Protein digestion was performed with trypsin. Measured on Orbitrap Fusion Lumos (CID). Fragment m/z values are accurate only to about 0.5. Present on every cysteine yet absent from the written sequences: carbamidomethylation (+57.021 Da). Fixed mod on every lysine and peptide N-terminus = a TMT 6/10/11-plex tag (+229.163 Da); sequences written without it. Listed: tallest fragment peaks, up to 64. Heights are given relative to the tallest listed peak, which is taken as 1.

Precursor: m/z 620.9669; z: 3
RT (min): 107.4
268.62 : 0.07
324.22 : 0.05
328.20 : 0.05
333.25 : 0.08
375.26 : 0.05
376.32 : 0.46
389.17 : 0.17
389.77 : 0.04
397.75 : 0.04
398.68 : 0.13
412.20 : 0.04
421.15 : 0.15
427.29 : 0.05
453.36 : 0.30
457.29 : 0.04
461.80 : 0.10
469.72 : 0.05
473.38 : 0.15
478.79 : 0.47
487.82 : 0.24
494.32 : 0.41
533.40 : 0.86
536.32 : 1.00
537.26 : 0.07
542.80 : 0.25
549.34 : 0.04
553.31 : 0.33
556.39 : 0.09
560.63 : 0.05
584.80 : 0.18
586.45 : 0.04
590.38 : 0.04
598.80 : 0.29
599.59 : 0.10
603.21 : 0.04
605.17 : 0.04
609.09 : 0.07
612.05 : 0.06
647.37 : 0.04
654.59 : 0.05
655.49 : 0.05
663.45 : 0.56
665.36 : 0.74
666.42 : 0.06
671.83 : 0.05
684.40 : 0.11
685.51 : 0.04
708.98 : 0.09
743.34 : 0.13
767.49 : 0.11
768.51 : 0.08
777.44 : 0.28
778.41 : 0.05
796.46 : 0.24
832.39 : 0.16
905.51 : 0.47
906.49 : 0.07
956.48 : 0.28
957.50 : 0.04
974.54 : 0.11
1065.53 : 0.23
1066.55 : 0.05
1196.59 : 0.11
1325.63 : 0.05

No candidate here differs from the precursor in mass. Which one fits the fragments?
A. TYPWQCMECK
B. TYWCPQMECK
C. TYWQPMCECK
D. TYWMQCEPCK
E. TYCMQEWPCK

Answer A: TYPWQCMECK. Matching the b and y ions to the spectrum gives 17 for A, 12 for B, 12 for C, 7 for D and 7 for E.

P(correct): 99%
Assigned peaks:
376.32 y1
536.32 y2
268.62 y2^2+
665.36 y3
333.25 y3^2+
796.46 y4
398.68 y4^2+
956.48 y5
478.79 y5^2+
542.80 y6^2+
684.40 y8^2+
494.32 b2
777.44 b4
905.51 b5
453.36 b5^2+
1065.53 b6
533.40 b6^2+
1196.59 b7
598.80 b7^2+
1325.63 b8
663.45 b8^2+
743.34 b9^2+
647.37 y3-18
469.72 y5-18^2+
537.26 y2 isotope
666.42 y3 isotope
906.49 b5 isotope
957.50 y5 isotope
1066.55 b6 isotope